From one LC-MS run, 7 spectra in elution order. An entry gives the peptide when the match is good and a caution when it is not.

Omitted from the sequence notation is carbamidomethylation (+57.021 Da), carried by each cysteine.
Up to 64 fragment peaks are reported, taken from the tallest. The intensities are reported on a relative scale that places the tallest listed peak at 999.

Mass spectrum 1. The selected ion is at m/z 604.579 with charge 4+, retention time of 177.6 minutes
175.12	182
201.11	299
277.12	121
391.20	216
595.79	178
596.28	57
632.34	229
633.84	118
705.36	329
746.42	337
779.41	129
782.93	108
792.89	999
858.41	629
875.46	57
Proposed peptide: GRQDRPLLTQTIGQAFDATVAR as its M+1 isotope, uncertain
Annotated peaks:
175.12	182	y1
201.11	299	n/a
277.12	121	n/a
391.20	216	n/a
595.79	178	n/a
596.28	57	b5-NH3
632.34	229	y6
633.84	118	b11++
705.36	329	n/a
746.42	337	n/a
779.41	129	y7
782.93	108	b14++
792.89	999	n/a
858.41	629	n/a
875.46	57	n/a

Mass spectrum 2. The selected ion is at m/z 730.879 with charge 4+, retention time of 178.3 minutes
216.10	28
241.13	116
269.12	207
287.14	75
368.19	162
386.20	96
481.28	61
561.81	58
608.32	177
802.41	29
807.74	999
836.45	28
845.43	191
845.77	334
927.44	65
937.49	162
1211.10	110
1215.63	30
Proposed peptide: GGTAVIPGLATKWDVSEDGKTYTFHLR as its M+1 isotope, uncertain; else GGTAVIPGLATKWEVSDDGKTYTFHLR as its M+1 isotope, uncertain
Another sequence also explains some of the peaks.
Annotated peaks (first sequence):
216.10	28	b3
241.13	116	n/a
269.12	207	b4-H2O
287.14	75	b4
368.19	162	b5-H2O
386.20	96	b5
481.28	61	b6-H2O
561.81	58	y9++
608.32	177	n/a
802.41	29	n/a
807.74	999	y21+++
836.45	28	y6
845.43	191	y22+++
845.77	334	y22+++ isotope
927.44	65	y15++
937.49	162	y7
1211.10	110	y21++
1215.63	30	n/a

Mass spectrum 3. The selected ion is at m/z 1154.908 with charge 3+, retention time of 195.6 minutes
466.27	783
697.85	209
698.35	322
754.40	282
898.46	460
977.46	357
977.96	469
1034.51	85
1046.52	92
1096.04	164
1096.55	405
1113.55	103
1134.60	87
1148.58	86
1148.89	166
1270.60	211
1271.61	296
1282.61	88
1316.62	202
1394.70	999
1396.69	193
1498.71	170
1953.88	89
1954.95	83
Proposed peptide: SSVWELKTDSHPTIDAADLPYHVVAFDYGVK as its M+2 isotope, uncertain
Annotated peaks:
466.27	783	y4
697.85	209	y12++
698.35	322	y12++ isotope
754.40	282	y13++
898.46	460	y8
977.46	357	b18++
977.96	469	b18++ isotope
1034.51	85	n/a
1046.52	92	b9
1096.04	164	y20++
1096.55	405	y20++ isotope
1113.55	103	n/a
1134.60	87	y10
1148.58	86	p-NH3+++
1148.89	166	n/a
1270.60	211	b11
1271.61	296	b11 isotope
1282.61	88	n/a
1316.62	202	n/a
1394.70	999	y12
1396.69	193	n/a
1498.71	170	n/a
1953.88	89	b18
1954.95	83	n/a

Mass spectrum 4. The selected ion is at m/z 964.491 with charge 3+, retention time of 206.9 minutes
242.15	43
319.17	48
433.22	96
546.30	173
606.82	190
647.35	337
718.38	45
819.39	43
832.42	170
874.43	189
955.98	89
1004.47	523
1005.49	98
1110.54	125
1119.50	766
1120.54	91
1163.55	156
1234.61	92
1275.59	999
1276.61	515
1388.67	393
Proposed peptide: VILQDPAVQSLSSYIGVDGDNATLNSGR as its M+2 isotope, probable
Annotated peaks:
242.15	43	internal LQ
319.17	48	y3
433.22	96	y4
546.30	173	y5
606.82	190	n/a
647.35	337	y6
718.38	45	y7
819.39	43	n/a
832.42	170	y8
874.43	189	n/a
955.98	89	n/a
1004.47	523	y10
1005.49	98	n/a
1110.54	125	n/a
1119.50	766	y11
1120.54	91	n/a
1163.55	156	n/a
1234.61	92	n/a
1275.59	999	y13
1276.61	515	n/a
1388.67	393	y14

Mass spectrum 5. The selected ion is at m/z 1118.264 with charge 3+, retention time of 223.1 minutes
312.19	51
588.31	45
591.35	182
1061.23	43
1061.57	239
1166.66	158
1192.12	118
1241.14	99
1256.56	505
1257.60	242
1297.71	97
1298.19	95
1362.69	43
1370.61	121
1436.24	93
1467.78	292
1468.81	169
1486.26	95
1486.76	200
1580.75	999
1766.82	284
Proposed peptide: VAPITFEIVAVN(deam)MDQKQPGFPEHVLPAYLK, uncertain; else VAPITFEIVAVNMDQKQPGFPEHVLPAYLK as its M+1 isotope, outside chance; else VAPITFEIVAVNMDQKQ(deam)PGFPEHVLPAYLK, outside chance; else VAPITFEIVAVNMDQ(deam)KQPGFPEHVLPAYLK, outside chance
Either deamidation, or the instrument picked a heavier isotope.
Annotated peaks (first sequence):
312.19	51	internal PIT
588.31	45	n/a
591.35	182	y5
1061.23	43	n/a
1061.57	239	n/a
1166.66	158	y10
1192.12	118	y21++
1241.14	99	n/a
1256.56	505	n/a
1257.60	242	n/a
1297.71	97	n/a
1298.19	95	y23++
1362.69	43	y24++
1370.61	121	n/a
1436.24	93	y25++
1467.78	292	y13
1468.81	169	n/a
1486.26	95	n/a
1486.76	200	y26++
1580.75	999	n/a
1766.82	284	n/a

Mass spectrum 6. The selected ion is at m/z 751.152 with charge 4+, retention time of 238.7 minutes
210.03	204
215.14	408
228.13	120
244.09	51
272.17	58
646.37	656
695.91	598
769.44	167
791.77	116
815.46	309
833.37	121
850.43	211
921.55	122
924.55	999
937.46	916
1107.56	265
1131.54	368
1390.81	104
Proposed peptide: LALERLPQIEQVFIGGEGLSDQEFAIK as its M+1 isotope, probable
Annotated peaks:
210.03	204	n/a
215.14	408	n/a
228.13	120	internal QV
244.09	51	internal DQ
272.17	58	n/a
646.37	656	b11++
695.91	598	b12++
769.44	167	b13++
791.77	116	n/a
815.46	309	n/a
833.37	121	n/a
850.43	211	y7
921.55	122	b8
924.55	999	n/a
937.46	916	y8
1107.56	265	y10
1131.54	368	n/a
1390.81	104	b12

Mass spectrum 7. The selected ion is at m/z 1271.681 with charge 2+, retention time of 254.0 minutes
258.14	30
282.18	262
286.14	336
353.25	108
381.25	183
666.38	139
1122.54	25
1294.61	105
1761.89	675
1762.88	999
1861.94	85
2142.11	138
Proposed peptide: DGLIPLAVPLSAVTAENGQAYVWR as its M+2 isotope, uncertain
Annotated peaks:
258.14	30	a3
282.18	262	internal PLA
286.14	336	b3
353.25	108	n/a
381.25	183	internal GLIP
666.38	139	n/a
1122.54	25	y9
1294.61	105	y11
1761.89	675	y16
1762.88	999	y16 isotope
1861.94	85	n/a
2142.11	138	y20

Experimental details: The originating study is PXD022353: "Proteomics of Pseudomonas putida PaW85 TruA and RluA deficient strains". Sample source (organism): Pseudomonas putida KT2440. The sample: strain: PaW85 (KT2440 isogenic); material: whole cells; genotype: truA deletion; medium: M9 glucose + casamino acids; time: mid-log phase. The protein sample was treated with trypsin for digestion. Spectra from LTQ Orbitrap XL.